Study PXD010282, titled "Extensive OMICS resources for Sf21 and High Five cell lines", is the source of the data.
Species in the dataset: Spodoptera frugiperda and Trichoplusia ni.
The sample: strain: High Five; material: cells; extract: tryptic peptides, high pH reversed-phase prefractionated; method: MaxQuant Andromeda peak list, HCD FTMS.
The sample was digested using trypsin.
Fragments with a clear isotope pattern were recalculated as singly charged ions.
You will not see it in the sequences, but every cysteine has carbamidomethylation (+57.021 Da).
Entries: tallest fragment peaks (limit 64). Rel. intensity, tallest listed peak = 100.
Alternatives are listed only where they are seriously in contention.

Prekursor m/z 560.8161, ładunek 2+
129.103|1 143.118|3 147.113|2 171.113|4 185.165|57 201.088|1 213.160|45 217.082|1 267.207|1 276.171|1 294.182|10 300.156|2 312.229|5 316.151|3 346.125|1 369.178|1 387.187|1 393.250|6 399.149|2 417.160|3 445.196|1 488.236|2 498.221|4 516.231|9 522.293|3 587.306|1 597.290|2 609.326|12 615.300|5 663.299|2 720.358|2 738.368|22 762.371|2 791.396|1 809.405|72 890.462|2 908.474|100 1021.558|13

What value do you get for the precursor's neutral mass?
1119.618 Da, from (m/z − 1.00728) × 2.

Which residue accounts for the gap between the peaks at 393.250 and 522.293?
The step is 129.043; glutamate (E) has residue mass 129.043 and matches it.

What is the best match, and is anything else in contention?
{"VLVAESEVFK": "99%"}

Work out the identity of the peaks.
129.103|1 [y1-H2O] 143.118|3 [internal VA-CO] 147.113|2 [y1] 171.113|4 [internal VA] 185.165|57 [a2] 201.088|1 [internal AE] 213.160|45 [b2] 217.082|1 [internal ES] 267.207|1 [unassigned] 276.171|1 [y2-H2O] 294.182|10 [y2] 300.156|2 [internal VAE] 312.229|5 [b3] 316.151|3 [internal SEV] 346.125|1 [internal ESE] 369.178|1 [unassigned] 387.187|1 [internal VAES] 393.250|6 [y3] 399.149|2 [unassigned] 417.160|3 [internal AESE] 445.196|1 [internal ESEV] 488.236|2 [unassigned] 498.221|4 [unassigned] 516.231|9 [unassigned] 522.293|3 [y4] 587.306|1 [unassigned] 597.290|2 [unassigned] 609.326|12 [y5] 615.300|5 [unassigned] 663.299|2 [unassigned] 720.358|2 [y6-H2O] 738.368|22 [y6] 762.371|2 [unassigned] 791.396|1 [y7-H2O] 809.405|72 [y7] 890.462|2 [y8-H2O] 908.474|100 [y8] 1021.558|13 [y9]

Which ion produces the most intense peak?
Ion y8 is the peak at m/z 908.474: the last 8 residues (VAESEVFK), charge 1+.

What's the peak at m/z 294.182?
mz=294.182; ion=y2; description=the last 2 residues (FK), charge 1+

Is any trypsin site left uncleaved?
Missed cleavages: none.

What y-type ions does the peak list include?
y1, y2, y3, y4, y5, y6, y7, y8 and y9.